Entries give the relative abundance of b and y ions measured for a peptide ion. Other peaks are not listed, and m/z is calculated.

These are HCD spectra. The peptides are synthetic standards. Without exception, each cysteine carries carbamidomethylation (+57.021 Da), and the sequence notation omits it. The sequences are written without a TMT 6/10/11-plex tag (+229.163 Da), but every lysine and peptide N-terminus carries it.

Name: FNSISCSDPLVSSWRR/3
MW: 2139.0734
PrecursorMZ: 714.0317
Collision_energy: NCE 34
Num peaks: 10
175.119 7 y1+
377.239 2 b1+
395.720 1 y6++
491.282 2 b2+
500.788 100 y8++
578.314 5 b3+
691.398 6 b4+
778.430 2 b5+
1000.569 2 y8+
1140.519 10 b8+

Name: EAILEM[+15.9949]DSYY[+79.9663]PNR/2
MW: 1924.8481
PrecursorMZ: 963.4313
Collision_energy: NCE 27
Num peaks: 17
175.119 23 y1+
359.213 40 b1+
386.215 40 y3+
430.250 18 b2+
543.334 50 b3+
629.244 13 y4+
656.418 26 b4+
785.461 26 b5+
879.340 100 y6+
994.367 13 y7+
1047.523 64 b7+
1141.402 16 y8+
1270.445 16 y9+
1297.618 8 b9+
1383.529 17 y10+
1540.648 22 b10+
1567.650 9 y12+

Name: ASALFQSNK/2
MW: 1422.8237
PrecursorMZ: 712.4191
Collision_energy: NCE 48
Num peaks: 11
301.207 49 b1+
376.276 22 y1+
388.239 79 b2+
459.276 100 b3+
490.319 11 y2+
572.361 54 b4+
577.351 17 y3+
705.409 7 y4+
719.429 12 b5+
847.488 7 b6+
852.478 6 y5+

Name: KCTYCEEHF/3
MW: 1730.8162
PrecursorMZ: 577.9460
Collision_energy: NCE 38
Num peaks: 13
166.086 7 y1+
294.218 5 b1++
303.145 44 y2+
374.233 6 b2++
424.757 23 b3++
432.188 4 y3+
506.289 36 b4++
586.304 51 b5++
587.428 3 b1+
650.825 100 b6++
715.346 95 b7++
721.261 1 y5+
1011.570 2 b4+

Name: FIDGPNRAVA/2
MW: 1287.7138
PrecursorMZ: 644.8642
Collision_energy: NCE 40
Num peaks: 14
189.123 2 y2+
377.239 25 b1+
416.262 2 y4+
490.323 15 b2+
515.288 8 b7++
550.806 3 b8++
600.340 2 b9++
605.350 51 b3+
627.357 3 y6+
662.371 20 b4+
684.379 100 y7+
799.406 9 y8+
873.467 4 b6+
912.490 5 y9+

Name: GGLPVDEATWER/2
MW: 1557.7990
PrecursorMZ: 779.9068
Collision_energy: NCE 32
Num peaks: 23
175.119 52 y1+
287.192 11 b1+
304.162 4 y2+
344.213 20 b2+
457.297 94 b3+
490.241 5 y3+
551.762 2 y9++
554.350 3 b4+
591.289 4 y4+
653.418 14 b5+
662.326 35 y5+
768.445 100 b6+
791.368 98 y6+
897.488 31 b7+
906.395 9 y7+
968.525 17 b8+
1005.464 4 y8+
1069.573 24 b9+
1102.516 80 y9+
1215.600 5 y10+
1255.652 7 b10+
1272.622 9 y11+
1384.695 23 b11+